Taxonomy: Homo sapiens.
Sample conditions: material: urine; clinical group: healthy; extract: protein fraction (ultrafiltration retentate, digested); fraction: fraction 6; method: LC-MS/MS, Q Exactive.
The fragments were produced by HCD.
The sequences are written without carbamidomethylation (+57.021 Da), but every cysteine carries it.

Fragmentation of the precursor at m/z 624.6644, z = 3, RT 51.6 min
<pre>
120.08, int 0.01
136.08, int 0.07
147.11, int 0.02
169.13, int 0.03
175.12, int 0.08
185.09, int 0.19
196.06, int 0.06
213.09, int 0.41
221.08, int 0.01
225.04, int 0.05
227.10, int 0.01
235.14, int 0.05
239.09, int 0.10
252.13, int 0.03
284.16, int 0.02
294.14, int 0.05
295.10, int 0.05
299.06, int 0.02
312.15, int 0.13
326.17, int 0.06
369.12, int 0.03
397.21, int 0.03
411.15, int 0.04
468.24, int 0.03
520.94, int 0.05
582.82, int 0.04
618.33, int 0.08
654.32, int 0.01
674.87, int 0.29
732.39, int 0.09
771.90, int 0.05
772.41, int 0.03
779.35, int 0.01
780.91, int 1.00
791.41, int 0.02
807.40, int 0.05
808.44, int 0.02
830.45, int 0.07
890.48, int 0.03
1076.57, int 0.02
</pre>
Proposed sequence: DPVPDLAAWVTSFAARR, probability 99%
Elemental formula: C85H130N24O24; Calculated mass: 1870.9690 Da; Share of listed intensity explained: 80%; Neutral mass: 1870.971 Da; Stretches of unproven order: D1-P2, A8-V10, T11-R16
Fragment assignments:
| m/z | ion |
|---|---|
| 175.12 | y(1) +R |
| 808.44 | y(7) |
| 582.82 | y(10)++ +AWV |
| 618.33 | y(11)++ +A |
| 674.87 | y(12)++ +L |
| 732.39 | y(13)++ +D |
| 780.91 | y(14)++ +P |
| 520.94 | y(14)+++ |
| 830.45 | y(15)++ +V |
| 213.09 | b(2) +DP |
| 312.15 | b(3) +V |
| 791.41 | y(7)-NH3 |
| 890.48 | y(8)-NH3 |
| 772.41 | y(14)-NH3++ |
| 294.14 | b(3)-H2O |
| 185.09 | a(2) |
| 284.16 | a(3) |
| 326.17 | internal PDL |
| 397.21 | internal PDLA |
| 468.24 | internal PDLAA |
| 654.32 | internal PDLAAW |
| 120.08 | immonium F |